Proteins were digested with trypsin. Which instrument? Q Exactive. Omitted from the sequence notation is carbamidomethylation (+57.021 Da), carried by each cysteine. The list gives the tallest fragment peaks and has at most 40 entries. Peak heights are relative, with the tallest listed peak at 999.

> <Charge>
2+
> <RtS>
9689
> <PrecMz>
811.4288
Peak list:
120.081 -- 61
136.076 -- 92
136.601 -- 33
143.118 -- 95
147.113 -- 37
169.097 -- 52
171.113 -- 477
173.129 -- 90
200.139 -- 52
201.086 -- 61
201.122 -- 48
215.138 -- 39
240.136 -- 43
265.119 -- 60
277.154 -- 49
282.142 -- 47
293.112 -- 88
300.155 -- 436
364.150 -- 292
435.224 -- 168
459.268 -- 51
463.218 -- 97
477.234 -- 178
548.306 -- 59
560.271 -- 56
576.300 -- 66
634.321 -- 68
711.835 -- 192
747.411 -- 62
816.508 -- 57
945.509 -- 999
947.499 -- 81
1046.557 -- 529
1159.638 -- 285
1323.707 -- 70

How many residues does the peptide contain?
14 amino acid residues.

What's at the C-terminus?
Lysine [K].

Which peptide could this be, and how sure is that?
VAEYLTPTLMDQLK
Probability: 0.99

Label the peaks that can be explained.
147.113  y1
634.321  y5
747.411  y6
945.509  y8
1046.557  y9
1159.638  y10
171.113  b2
300.155  b3
463.218  b4
576.300  b5
282.142  b3-H2O
143.118  a2
435.224  a4
548.306  a5
201.086  AE internal
215.138  LT internal
265.119  EY-CO internal
277.154  YL internal
293.112  EY internal
364.150  AEY internal
477.234  AEYL internal
136.076  immonium Y